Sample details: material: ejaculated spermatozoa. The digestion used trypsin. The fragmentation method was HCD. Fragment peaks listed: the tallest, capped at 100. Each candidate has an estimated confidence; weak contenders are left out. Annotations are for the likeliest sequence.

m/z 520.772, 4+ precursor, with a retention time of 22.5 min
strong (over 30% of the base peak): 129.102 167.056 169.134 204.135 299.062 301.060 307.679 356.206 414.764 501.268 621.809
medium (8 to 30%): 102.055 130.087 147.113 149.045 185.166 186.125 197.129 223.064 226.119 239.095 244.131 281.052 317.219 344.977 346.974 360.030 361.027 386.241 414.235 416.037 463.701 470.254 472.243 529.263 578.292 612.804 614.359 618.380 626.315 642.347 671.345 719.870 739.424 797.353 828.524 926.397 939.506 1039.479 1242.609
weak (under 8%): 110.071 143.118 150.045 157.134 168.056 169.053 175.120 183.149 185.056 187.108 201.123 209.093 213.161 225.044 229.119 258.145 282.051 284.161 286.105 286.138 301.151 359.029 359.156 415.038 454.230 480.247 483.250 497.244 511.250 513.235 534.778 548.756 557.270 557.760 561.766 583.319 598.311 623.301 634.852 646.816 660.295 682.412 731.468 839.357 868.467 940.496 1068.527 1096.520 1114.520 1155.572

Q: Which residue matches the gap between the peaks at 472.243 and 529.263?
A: Difference 57.020, in line with glycine (G) (residue mass 57.021).

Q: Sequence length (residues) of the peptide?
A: It has 19 residues.

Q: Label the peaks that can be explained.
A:
| m/z | ion |
|---|---|
| 621.809 | y11(2+) |
| 129.102 | y1-H2O |
| 204.135 | y2 |
| 501.268 | a5 |
| 642.347 | b6 |
| 671.345 | y12(2+) |
| 317.219 | y3 |
| 147.113 | y1 |
| 130.087 | y1-NH3 |
| 529.263 | b5 |
| 719.870 | y13(2+) |
| 1242.609 | y11 |
| 578.292 | y10(2+) |
| 612.804 | y11-H2O(2+) |
| 186.125 | y2-H2O |
| 939.506 | y8 |
| 626.315 | b17(3+) |
| 414.235 | internal-KDGI |
| 739.424 | y6 |
| 102.055 | immonium E |
| 470.254 | y8(2+) |
| 472.243 | b4 |
| 534.778 | y9(2+) |
| 480.247 | y13(3+) |
| 187.108 | y2-NH3 |
| 284.161 | internal-PVS |
| 868.467 | y7 |
| 583.319 | y5 |
| 1155.572 | y10 |
| 110.071 | immonium H |
| 454.230 | b4-H2O |
| 511.250 | b5-H2O |
| 229.119 | b2 |
| 359.156 | internal-DKD |
| 201.123 | a2 |
| 286.138 | internal-DGI |
| 301.151 | internal-KDG |

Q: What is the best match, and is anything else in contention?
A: LDKDGIPVSSEAERHELGK, 99%

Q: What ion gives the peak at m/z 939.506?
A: Identity of m/z 939.506: y8 - the last 8 residues (AERHELGK), charge 1+.